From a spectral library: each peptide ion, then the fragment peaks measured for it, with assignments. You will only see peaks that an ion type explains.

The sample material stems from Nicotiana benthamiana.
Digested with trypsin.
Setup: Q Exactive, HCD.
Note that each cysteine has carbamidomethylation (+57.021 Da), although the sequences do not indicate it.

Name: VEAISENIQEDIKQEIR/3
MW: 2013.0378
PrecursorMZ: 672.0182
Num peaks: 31
175.119 342 y1+
201.124 999 a2+
229.118 999 b2+
288.204 218 y2+
300.155 611 b3+
331.125 198 internal SEN
417.249 88 y3+
444.211 99 internal ISEN
545.304 162 y4+
571.302 61 y9-NH3++
579.812 72 y9++
636.354 71 y10++
693.375 287 y11++
757.895 162 y12++
786.490 149 y6+
792.902 103 y13-NH3++
801.409 882 y13++
857.952 171 y14++
884.967 70 y15-NH3++
885.461 106 y15-NH3++ 13C
893.472 507 y15++
901.511 181 y7+
949.478 72 y16-NH3++
957.993 88 y16++
1030.555 351 y8+
1140.599 62 y9-H2O+
1141.580 101 y9-NH3+
1142.575 133 y9-NH3+ 13C
1158.610 514 y9+
1271.704 120 y10+
1385.736 91 y11+
Assignment confidence: secure

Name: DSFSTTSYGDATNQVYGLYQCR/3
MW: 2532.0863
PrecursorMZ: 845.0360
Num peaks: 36
175.071 28 a2+
175.119 72 y1+
200.139 19 internal QV-CO
203.066 47 b2+
207.113 19 internal SF-CO
216.098 74 internal TN
221.092 26 internal YG
228.134 31 internal QV
235.107 36 internal SF
243.108 49 internal NQ
244.092 23 internal GDA
313.639 17 y4++
332.122 121 b3-H2O+
334.176 21 internal YGL
335.148 68 y2+
342.177 20 internal NQV
344.155 28 internal TNQ
350.135 44 b3+
419.156 40 b4-H2O+
437.167 51 b4+
446.183 18 y3-NH3+
463.207 134 y3+
480.223 42 y7++
520.202 62 b5-H2O+
609.249 16 y4-NH3+
621.255 52 b6-H2O+
626.271 337 y4+
639.267 34 b6+
708.290 44 b7-H2O+
739.357 126 y5+
796.375 608 y6+
871.345 25 b8-H2O+
959.438 999 y7+
1058.504 240 y8+
1186.561 56 y9+
1401.656 35 y11+
Assignment confidence: secure